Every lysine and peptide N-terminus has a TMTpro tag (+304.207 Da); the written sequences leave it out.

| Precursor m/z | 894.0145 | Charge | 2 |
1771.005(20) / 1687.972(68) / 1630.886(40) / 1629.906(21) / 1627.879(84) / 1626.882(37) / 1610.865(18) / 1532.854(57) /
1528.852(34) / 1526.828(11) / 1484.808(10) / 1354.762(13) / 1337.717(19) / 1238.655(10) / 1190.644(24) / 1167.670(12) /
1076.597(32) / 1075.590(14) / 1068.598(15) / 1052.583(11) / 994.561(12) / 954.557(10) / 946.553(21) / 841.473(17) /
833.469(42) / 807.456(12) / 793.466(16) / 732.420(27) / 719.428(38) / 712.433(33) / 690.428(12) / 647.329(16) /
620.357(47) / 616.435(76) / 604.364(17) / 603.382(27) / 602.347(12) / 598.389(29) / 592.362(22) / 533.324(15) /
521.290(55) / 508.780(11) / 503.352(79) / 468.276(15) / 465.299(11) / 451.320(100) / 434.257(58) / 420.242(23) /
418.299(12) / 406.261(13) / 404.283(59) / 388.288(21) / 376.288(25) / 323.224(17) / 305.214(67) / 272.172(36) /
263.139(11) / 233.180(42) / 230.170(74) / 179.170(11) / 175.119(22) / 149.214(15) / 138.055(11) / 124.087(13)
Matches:
#1 ESVVNLENFK, very high, 99%
Mods: only the fixed ones
Precursor error: +1.3 ppm
Intensity explained: 33%
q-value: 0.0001
From protein: Death-associated protein kinase 2 (Dapk2, Q8VDF3)
Location: 298-307
Organism: Mus musculus
Neutral mass: 1786.014 Da
Order not shown by the fragments: none
Ions assigned:
  305.214 whole tag
  406.261 a1
  434.257 b1
  451.320 y1
  521.290 b2
  592.362 a3
  598.389 y2
  602.347 b3-H2O
  620.357 b3
  712.433 y3
  719.428 b4
  833.469 b5
  841.473 y4
  946.553 b6
  954.557 y5
  1068.598 y6
  1075.590 b7
  1167.670 y7

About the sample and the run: Sampled organism(s): Mus musculus. Experimental condition: strain: C57BL/6J; genotype: wild type; mixed in run: ages 6, 15, 24 and 30 months. The digestion used trypsin. Data acquired on Orbitrap Fusion Lumos.